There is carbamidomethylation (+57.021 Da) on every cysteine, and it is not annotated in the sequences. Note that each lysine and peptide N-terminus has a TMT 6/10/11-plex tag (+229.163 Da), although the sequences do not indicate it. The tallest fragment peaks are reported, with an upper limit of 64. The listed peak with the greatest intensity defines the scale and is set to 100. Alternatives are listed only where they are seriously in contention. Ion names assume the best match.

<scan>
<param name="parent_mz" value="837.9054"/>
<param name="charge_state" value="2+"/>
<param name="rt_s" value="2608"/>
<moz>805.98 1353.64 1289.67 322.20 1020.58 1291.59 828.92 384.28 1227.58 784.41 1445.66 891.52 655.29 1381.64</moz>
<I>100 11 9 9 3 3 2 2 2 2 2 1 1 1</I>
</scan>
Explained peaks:
mz,ion
322.20,y2
655.29,y5
784.41,y6
1291.59,y11
384.28,b2
891.52,b7
1020.58,b8
1353.64,b11
828.92,parent-H2O++
Candidates:
1. PGPPPSEEAM(+15.99)DFR 90%
Modified residues: oxidation on M10; Molecular formula: C70[13C]4H112N17[15N]O24S; Calculated monoisotopic mass: 1673.7922 Da; Intensity explained: 23%; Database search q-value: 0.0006; Species: Homo sapiens

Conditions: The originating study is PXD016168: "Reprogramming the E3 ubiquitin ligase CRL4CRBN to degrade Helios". The sample was prepared from Homo sapiens. Sample details: run type: fraction series; strain: Jurkat; material: cells; health: T-cell acute lymphoblastic leukemia cell line; time: 4 hours; tmt channels: vehicle (DMSO) x3, ALV1 1 µM, ALV2 1 µM; fraction: 8. The digest was prepared with trypsin. Instrument: Orbitrap Fusion Lumos, CID. Expect fragment mass errors of up to 0.5 m/z.